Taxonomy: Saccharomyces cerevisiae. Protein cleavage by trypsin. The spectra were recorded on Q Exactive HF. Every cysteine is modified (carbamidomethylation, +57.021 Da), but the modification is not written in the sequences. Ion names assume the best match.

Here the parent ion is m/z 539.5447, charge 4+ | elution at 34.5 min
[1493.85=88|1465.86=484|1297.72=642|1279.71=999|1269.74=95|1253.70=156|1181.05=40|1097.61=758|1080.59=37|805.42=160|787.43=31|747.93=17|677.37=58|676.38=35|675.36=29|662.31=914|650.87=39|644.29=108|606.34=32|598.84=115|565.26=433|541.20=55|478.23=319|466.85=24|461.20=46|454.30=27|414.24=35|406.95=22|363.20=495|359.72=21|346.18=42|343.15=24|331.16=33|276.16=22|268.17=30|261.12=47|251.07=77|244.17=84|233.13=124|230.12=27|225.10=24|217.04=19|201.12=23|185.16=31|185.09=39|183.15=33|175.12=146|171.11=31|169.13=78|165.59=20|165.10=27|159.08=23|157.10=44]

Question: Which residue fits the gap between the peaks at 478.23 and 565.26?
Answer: The separation is 87.03, consistent with serine (S) at residue mass 87.03.

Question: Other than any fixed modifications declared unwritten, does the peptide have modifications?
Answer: None.

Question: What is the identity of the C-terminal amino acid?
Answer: R, arginine.

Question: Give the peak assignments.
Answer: 157.10: int PS-CO | 171.11: int GL | 175.12: y1+ | 185.09: int PS | 201.12: int VT | 276.16: y2+ | 363.20: y3+ | 414.24: b4+ | 461.20: y4-NH3+ | 478.23: y4+ | 565.26: y5+ | 598.84: b11++ | 644.29: y6-H2O+ | 662.31: y6+ | 1080.59: b10-NH3+ | 1097.61: b10+ | 1269.74: a12+ | 1279.71: b12-H2O+ | 1297.72: b12+ | 1465.86: a14+ | 1493.85: b14+

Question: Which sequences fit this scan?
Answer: SGLRIGRIEDVTPVPSDSTR
ID confidence: 0.99

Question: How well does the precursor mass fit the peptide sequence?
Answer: +4.8 ppm, based on a calculated m/z of 539.5421.

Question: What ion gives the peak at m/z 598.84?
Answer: m/z 598.84 is identified as b11++, representing the first 11 residues (SGLRIGRIEDV), charge 2+.

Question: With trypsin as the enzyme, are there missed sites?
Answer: The count is 2, after R4 and R7.

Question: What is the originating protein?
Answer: Small ribosomal subunit protein uS11A (RPS14A, P06367), residues 108 to 127; number of other genes with the same peptide: 1.